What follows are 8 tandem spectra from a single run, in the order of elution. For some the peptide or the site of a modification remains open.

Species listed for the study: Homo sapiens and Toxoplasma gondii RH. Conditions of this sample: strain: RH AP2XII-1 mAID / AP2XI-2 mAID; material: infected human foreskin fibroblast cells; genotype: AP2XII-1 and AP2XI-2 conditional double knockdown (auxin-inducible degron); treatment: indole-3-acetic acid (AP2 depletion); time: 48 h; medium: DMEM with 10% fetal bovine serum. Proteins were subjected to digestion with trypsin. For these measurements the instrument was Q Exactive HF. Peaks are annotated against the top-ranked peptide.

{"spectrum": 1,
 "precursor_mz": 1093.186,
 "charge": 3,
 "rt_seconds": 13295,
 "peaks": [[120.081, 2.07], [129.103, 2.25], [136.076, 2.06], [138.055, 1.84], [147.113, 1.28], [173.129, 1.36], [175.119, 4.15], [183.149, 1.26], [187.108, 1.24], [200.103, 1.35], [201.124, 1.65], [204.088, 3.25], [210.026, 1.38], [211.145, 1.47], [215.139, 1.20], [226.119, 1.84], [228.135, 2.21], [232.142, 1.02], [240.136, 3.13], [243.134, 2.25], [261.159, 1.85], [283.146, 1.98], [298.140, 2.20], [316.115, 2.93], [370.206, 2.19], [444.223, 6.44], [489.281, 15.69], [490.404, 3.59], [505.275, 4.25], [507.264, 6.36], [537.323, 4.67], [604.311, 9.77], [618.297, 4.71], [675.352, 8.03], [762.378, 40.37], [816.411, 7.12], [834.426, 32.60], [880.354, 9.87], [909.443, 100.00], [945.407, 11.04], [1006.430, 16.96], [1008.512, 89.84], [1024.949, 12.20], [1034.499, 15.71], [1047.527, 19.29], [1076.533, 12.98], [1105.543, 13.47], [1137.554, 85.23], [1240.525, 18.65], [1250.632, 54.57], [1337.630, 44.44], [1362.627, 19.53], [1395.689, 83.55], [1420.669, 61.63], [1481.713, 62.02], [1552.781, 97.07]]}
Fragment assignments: 120.081 [F immonium], 173.129 [internal-SL-CO], 175.119 [y(1)], 187.108 [internal-SV], 201.124 [internal-SL], 215.139 [internal-LE-CO], 228.135 [internal-NL], 240.136 [b(2)-H2O], 243.134 [internal-LE], 316.115 [internal-DEA], 489.281 [y(4)], 604.311 [y(5)], 675.352 [y(6)], 762.378 [y(7)], 909.443 [y(8)], 1006.430 [b(10)], 1008.512 [y(9)], 1137.554 [y(10)], 1250.632 [y(11)], 1481.713 [y(14)], 1552.781 [y(15)]
Putative peptide: EKPFDGSSASVSSSLDEASGSLEVFSADNLSR at M+2, 0.90

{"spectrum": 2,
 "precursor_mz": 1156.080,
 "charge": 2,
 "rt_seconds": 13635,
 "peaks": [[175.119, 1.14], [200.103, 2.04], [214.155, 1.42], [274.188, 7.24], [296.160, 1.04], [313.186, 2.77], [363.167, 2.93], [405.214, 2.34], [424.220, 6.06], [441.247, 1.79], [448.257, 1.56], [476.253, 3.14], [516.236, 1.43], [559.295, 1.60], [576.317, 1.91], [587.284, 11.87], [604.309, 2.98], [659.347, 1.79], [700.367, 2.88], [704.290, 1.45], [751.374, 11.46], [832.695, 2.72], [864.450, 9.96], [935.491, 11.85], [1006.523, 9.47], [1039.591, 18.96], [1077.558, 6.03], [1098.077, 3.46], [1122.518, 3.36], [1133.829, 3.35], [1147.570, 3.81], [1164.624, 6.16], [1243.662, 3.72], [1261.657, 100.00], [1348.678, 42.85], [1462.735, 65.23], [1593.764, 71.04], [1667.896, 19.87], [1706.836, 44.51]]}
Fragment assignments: 175.119 [y(1)], 200.103 [internal-AQ], 214.155 [a(2)], 274.188 [y(2)], 296.160 [b(3)-NH3], 313.186 [b(3)], 363.167 [internal-AQY], 405.214 [internal-QYL], 424.220 [b(4)-NH3], 441.247 [b(4)], 476.253 [internal-IAQY], 576.317 [a(5)], 587.284 [b(5)-NH3], 604.309 [b(5)], 700.367 [b(6)-NH3], 751.374 [y(6)], 864.450 [y(7)], 935.491 [y(8)], 1006.523 [y(9)], 1077.558 [y(10)], 1147.570 [y(11)-NH3], 1164.624 [y(11)], 1243.662 [y(12)-H2O], 1261.657 [y(12)], 1348.678 [y(13)], 1462.735 [y(14)], 1593.764 [y(15)], 1706.836 [y(16)]
Putative peptide: QIAQYLMNSPSAAALSQFDVR at M+1, 0.99

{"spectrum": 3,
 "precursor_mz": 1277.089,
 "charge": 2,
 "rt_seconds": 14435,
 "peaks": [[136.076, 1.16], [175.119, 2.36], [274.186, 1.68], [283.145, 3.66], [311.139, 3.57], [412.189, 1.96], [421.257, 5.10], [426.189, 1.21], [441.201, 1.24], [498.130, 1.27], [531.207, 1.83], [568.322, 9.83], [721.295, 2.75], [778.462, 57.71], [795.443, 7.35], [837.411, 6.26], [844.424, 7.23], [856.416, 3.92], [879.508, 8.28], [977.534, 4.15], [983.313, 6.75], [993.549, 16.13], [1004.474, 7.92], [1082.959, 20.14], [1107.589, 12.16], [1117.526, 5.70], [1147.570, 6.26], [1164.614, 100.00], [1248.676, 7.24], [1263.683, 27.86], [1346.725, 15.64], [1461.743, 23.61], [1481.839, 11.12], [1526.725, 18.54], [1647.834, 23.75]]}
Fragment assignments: 136.076 [Y immonium], 175.119 [y(1)], 274.186 [y(2)], 283.145 [a(2)], 311.139 [b(2)], 412.189 [b(3)], 421.257 [y(3)], 568.322 [y(4)], 778.462 [y(6)], 856.416 [y(14)++], 879.508 [y(7)], 993.549 [y(8)], 1107.589 [y(9)], 1164.614 [y(10)], 1263.683 [y(11)], 1346.725 [y(12)-CH4SO], 1461.743 [y(13)-CH4SO], 1647.834 [y(14)-CH4SO]
Putative peptide: FYTEEGNWDM(+15.99)VGNNTPIFFVR at M+1, 0.90; alternatively FYTEEGNW(+15.99)DMVGNNTPIFFVR at M+1, 0.10

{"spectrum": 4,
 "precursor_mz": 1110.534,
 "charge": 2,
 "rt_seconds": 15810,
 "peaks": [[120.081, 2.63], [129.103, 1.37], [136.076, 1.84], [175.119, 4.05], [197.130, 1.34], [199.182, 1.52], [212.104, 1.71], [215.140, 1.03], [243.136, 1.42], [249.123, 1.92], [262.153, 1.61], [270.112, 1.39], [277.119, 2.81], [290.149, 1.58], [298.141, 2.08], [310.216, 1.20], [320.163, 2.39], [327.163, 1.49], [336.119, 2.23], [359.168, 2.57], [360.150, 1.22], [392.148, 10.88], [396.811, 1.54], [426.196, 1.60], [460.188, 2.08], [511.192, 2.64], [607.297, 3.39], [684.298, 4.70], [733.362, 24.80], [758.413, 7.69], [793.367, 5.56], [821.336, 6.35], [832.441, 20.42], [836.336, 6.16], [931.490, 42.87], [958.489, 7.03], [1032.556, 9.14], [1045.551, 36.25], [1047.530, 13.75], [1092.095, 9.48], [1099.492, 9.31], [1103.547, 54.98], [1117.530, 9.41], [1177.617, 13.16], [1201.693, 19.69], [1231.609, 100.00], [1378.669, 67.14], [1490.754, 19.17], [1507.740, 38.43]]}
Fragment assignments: 120.081 [F immonium], 136.076 [Y immonium], 175.119 [y(1)], 249.123 [a(2)], 277.119 [b(2)], 290.149 [y(2)], 320.163 [internal-YGV], 336.119 [internal-DYG], 392.148 [b(3)], 607.297 [y(12)-H2O++], 733.362 [y(6)], 821.336 [b(7)-H2O], 832.441 [y(7)], 931.490 [y(8)], 1103.547 [y(10)], 1231.609 [y(12)], 1378.669 [y(13)]
Putative peptide: FEDYGVQFGAGDVVGC(+57.02)LLDR at M+3, 0.75; alternatively FEDYGVQ(+0.98)FGAGDVVGC(+57.02)LLDR at M+2, 0.15

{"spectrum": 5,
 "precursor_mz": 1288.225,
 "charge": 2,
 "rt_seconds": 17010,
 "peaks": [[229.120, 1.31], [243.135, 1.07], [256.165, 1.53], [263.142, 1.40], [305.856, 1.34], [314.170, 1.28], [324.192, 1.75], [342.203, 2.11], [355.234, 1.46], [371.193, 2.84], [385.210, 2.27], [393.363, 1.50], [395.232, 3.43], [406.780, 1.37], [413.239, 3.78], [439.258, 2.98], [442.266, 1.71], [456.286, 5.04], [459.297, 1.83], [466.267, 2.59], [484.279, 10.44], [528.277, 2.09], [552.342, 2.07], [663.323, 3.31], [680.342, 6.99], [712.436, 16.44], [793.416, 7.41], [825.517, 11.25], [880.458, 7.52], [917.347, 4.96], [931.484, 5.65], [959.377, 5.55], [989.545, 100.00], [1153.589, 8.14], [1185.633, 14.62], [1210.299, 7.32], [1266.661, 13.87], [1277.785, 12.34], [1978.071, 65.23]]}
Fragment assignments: 229.120 [b(2)], 256.165 [internal-LAA], 324.192 [b(3)-H2O], 342.203 [b(3)], 355.234 [internal-VLAA], 395.232 [b(4)-H2O], 413.239 [b(4)], 442.266 [y(4)-NH3], 459.297 [y(4)], 466.267 [b(5)-H2O], 484.279 [b(5)], 712.436 [y(7)], 825.517 [y(8)], 989.545 [y(19)++], 1978.071 [y(19)]
Putative peptide: EVLAALPPASQAQISSWLGPVQLAK at M+1, 0.90

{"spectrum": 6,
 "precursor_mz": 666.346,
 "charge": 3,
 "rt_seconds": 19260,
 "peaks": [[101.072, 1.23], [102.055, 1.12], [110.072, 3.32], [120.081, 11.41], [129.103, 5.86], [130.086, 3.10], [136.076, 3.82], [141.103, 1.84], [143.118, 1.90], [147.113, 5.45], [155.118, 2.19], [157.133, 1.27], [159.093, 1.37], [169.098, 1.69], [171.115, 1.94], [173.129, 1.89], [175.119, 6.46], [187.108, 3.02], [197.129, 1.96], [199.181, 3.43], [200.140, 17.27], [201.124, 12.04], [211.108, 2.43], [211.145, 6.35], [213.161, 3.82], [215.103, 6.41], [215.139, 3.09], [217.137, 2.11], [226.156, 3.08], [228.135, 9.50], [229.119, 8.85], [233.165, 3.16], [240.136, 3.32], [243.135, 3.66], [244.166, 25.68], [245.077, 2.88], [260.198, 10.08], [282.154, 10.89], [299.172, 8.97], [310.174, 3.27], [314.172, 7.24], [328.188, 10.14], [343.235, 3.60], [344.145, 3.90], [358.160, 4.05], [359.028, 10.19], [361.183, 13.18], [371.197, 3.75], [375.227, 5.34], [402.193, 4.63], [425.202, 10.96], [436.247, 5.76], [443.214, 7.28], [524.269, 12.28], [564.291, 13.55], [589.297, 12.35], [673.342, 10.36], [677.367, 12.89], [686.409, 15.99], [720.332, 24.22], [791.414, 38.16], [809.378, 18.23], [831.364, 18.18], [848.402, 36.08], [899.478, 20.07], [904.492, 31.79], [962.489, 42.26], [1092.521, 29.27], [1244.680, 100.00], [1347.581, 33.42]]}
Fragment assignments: 101.072 [Q immonium], 102.055 [E immonium], 110.072 [H immonium], 175.119 [y(1)], 358.160 [internal-LDE], 361.183 [y(3)], 564.291 [b(5)], 589.297 [y(5)], 677.367 [b(6)], 720.332 [y(6)], 791.414 [b(7)], 831.364 [y(7)-NH3], 848.402 [y(7)], 904.492 [b(8)], 1092.521 [y(9)]
Putative peptide: GHQQILNIMLQMLDEGR at M+1, 0.99

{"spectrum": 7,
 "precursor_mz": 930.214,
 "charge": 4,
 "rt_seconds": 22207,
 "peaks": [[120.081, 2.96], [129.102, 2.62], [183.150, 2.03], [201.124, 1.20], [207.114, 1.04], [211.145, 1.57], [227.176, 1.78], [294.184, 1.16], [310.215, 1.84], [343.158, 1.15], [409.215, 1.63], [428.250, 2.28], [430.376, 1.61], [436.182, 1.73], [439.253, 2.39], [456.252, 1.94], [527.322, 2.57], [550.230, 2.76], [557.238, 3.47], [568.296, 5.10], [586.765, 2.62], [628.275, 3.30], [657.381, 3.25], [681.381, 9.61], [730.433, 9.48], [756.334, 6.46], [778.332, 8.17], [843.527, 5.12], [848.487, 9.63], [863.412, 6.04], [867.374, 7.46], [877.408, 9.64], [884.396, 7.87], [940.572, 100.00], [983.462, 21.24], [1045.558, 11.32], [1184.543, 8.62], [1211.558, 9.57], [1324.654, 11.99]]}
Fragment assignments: 120.081 [F immonium], 129.102 [a(2)], 183.150 [internal-PI-CO], 201.124 [internal-LS], 211.145 [internal-PI], 227.176 [internal-LL], 310.215 [internal-PIV], 343.158 [b(4)], 428.250 [a(5)], 439.253 [internal-PIVE], 456.252 [b(5)], 568.296 [internal-PIVEE], 681.381 [internal-PIVEEL], 730.433 [y(6)], 843.527 [y(7)], 940.572 [y(8)]
Putative peptide: GVADLSNC(+57.02)HMVVM(+15.99)DEADKLLSAEFQPIVEELIK at M+1, 0.30; alternatively GVADLSNC(+57.02)HM(+15.99)VVMDEADKLLSAEFQPIVEELIK at M+1, 0.25

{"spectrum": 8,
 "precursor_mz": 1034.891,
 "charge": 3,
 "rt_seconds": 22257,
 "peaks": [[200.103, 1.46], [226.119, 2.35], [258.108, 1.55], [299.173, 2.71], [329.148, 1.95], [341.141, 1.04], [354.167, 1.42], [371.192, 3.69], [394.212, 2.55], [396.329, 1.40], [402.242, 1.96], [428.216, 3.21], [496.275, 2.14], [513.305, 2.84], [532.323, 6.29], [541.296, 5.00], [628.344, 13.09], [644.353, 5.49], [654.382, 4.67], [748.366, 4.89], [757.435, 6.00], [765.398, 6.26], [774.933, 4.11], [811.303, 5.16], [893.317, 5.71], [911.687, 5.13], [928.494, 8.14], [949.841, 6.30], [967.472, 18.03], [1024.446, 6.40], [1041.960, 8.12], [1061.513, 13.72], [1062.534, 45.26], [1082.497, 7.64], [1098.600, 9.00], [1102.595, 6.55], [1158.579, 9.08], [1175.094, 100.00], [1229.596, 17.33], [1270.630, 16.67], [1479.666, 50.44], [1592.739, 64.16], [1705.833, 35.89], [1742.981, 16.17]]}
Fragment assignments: 226.119 [internal-PQ], 258.108 [internal-QE], 299.173 [b(3)], 371.192 [internal-IQE], 402.242 [y(3)], 428.216 [b(4)], 513.305 [a(5)], 532.323 [internal-PALHL], 541.296 [b(5)], 628.344 [y(5)], 644.353 [internal-PQPALH], 654.382 [b(6)], 748.366 [y(6)-NH3], 765.398 [y(6)], 967.472 [y(8)], 1062.534 [y(18)++], 1082.497 [y(9)], 1175.094 [y(20)++], 1229.596 [y(10)], 1479.666 [y(12)], 1592.739 [y(13)], 1705.833 [y(14)]
Putative peptide: GIQELLVPQPALHLLSYFDAMHPENLR at M+1, 0.99